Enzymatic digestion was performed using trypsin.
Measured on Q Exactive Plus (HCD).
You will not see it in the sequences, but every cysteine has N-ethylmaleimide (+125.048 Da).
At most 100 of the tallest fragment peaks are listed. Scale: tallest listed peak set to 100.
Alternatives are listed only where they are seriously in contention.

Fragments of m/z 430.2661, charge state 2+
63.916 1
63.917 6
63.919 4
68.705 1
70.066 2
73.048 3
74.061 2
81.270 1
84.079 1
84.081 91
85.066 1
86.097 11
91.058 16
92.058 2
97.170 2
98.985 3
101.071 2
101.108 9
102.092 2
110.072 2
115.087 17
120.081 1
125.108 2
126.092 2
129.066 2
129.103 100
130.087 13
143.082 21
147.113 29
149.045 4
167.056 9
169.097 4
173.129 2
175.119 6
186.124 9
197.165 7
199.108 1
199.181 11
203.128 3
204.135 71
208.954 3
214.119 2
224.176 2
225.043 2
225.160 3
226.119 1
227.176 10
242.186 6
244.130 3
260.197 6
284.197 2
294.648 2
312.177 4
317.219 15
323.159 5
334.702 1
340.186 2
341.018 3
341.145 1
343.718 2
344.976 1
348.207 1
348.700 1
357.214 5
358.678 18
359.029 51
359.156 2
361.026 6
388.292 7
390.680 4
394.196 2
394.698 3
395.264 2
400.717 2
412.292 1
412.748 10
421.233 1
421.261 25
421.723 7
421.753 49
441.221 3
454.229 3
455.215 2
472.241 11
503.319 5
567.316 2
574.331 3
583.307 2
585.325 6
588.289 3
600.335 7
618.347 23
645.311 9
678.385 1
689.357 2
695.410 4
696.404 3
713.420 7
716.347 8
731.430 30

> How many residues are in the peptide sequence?
Number of residues: 7.

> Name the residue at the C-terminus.
Lysine, written K.

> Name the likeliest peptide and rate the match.
KLDDKLK (99%)

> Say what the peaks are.
- 147.11: y1
- 260.20: y2
- 388.29: y3
- 503.32: y4
- 618.35: y5
- 731.43: y6
- 242.19: b2
- 357.21: b3
- 472.24: b4
- 600.34: b5
- 713.42: b6
- 129.10: y1-H2O
- 130.09: y1-NH3
- 224.18: b2-H2O
- 225.16: b2-NH3
- 340.19: b3-NH3
- 454.23: b4-H2O
- 455.22: b4-NH3
- 583.31: b5-NH3
- 695.41: b6-H2O
- 348.21: b6-H2O(2+)
- 348.70: b6-NH3(2+)
- 101.11: a1
- 421.26: precursor-H2O(2+)
- 421.75: precursor-NH3(2+)
- 359.16: int DDK
- 84.08: imm. K-NH3
- 86.10: imm. L/I

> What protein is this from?
Methionine--tRNA ligase, cytoplasmic (MetRS, A1ZBE9), residues 112 to 118.

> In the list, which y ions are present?
y1, y2, y3, y4, y5 and y6.

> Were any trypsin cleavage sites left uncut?
Cleavage did not occur after K1 and K5; the total is 2.

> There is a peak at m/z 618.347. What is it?
m/z 618.347 represents y5, namely the last 5 residues (DDKLK), charge 1+.